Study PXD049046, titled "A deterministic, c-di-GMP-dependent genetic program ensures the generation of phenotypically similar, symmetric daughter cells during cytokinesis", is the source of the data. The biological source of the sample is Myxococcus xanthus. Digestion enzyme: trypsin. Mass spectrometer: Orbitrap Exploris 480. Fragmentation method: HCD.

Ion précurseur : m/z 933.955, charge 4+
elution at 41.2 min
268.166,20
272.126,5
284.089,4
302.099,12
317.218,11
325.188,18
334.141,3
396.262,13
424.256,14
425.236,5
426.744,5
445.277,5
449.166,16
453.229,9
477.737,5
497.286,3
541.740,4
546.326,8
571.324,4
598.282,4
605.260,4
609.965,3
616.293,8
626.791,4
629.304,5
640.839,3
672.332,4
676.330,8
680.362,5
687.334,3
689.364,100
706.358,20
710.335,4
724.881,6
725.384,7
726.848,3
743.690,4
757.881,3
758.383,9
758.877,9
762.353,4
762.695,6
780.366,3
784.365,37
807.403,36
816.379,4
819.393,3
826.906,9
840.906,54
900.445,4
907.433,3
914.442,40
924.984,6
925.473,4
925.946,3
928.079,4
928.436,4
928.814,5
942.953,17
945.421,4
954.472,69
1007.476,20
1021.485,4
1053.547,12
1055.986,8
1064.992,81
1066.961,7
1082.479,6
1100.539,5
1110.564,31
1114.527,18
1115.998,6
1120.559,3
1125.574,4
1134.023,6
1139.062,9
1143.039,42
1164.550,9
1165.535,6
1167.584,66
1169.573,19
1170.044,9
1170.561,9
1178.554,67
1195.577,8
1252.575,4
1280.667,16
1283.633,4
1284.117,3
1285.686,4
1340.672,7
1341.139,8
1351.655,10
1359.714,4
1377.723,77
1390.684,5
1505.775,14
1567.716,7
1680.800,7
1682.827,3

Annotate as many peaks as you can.
317.218 y3 +GLK
445.277 y4 +Q
546.326 y5 +T
706.358 y6 +C(+57.02)
807.403 y7 +T
954.472 y8 +F
477.737 y8 2+
1053.547 y9 +V
1110.564 y10 +G
1167.584 y11 +G
1280.667 y12 +L
640.839 y12 2+
1377.723 y13 +P
689.364 y13 2+
724.881 y14 2+ +A
1505.775 y15 +G
453.229 b4
616.293 b5 +Y
687.334 b6 +A
816.379 b7 +E
945.421 b8 +E
1082.479 b9 +H
541.740 b9 2+
1195.577 b10 +L
598.282 b10 2+
1252.575 b11 +G
626.791 b11 2+
1351.655 b12 +V
676.330 b12 2+
726.848 b13 2+ +T
1567.716 b14 +D
784.365 b14 2+
1680.800 b15 +I
840.906 b15 2+
914.442 b16 2+ +F
609.965 b16 3+
942.953 b17 2+ +G
1007.476 b18 2+ +E
1064.992 b19 2+ +D
710.335 b19 3+
1114.527 b20 2+ +V
1143.039 b21 2+ +G
762.353 b21 3+
1178.554 b22 2+ +A
1283.633 b24 2+ +PL
1359.714 y13-H2O
680.362 y13-H2O 2+
1055.986 b19-H2O 2+
1134.023 b21-H2O 2+
425.236 a4
268.166 internal-PLG
272.126 internal-DVG
284.089 internal-GED-H2O
302.099 internal-GED
325.188 internal-VGAP
334.141 internal-FGE
424.256 internal-PLGGV
449.166 internal-FGED
571.324 internal-PLGGVF
725.384 y14 2+ isotope

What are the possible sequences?
MALHYAEEHLGVTDIFGEDVGAPLGGVFTC(+57.02)TQGLK [99%]

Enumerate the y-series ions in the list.
y3, y4, y5, y6, y7, y8, y9, y10, y11, y12, y13, y14 and y15.

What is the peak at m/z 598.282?
Assignment for m/z 598.282: b10 2+, i.e. the first 10 residues (MALHYAEEHL), charge 2+.

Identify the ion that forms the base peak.
m/z 689.364 is labelled y13 2+, which refers to the last 13 residues (PLGGVFTCTQGLK), charge 2+.

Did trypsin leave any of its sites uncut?
None were missed.